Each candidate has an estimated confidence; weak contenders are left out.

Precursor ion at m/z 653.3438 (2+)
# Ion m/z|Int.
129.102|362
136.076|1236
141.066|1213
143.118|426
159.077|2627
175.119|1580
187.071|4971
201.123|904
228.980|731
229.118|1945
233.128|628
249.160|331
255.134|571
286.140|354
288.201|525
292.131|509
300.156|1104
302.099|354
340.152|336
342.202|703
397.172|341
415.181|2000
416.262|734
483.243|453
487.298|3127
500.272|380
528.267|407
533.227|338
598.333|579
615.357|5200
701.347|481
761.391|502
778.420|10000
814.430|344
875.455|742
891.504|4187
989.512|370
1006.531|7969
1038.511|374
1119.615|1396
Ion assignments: [(175.119, "y(1) +R"), (288.201, "y(2) +L"), (416.262, "y(3) +Q"), (487.298, "y(4) +A"), (615.357, "y(5) +Q"), (778.420, "y(6) +Y"), (891.504, "y(7) +L"), (1006.531, "y(8) +D"), (1119.615, "y(9) +I"), (187.071, "b(2) +GE"), (300.156, "b(3) +I"), (415.181, "b(4) +D"), (528.267, "b(5) +L"), (598.333, "y(5)-NH3"), (761.391, "y(6)-NH3"), (989.512, "y(8)-NH3"), (397.172, "b(4)-H2O"), (159.077, "a(2)"), (500.272, "a(5)"), (201.123, "internal ID-CO"), (229.118, "internal ID"), (292.131, "internal YQ"), (342.202, "internal IDL"), (136.076, "Imm-Y")]
Top hit: GEIDLYQAQLR
Certainty: 99%
Modifications: none; Molecular formula: C57H92N16O19; Theoretical neutral mass: 1304.6725 Da; Precursor error: +0.4 ppm; Matched intensity: 87%; Bond coverage: 9 of 10; Precursor neutral mass: 1304.673 Da; Residues whose order the peaks leave open: G1-E2

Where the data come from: Conditions of this sample: organism: Metallosphaera javensis and Candidatus Micrarchaeota ARM-1; material: whole cells; treatment: co-culture with symbiont ARM-1. The protease used was trypsin. Fragmentation by HCD; spectra measured on Orbitrap Exploris 480.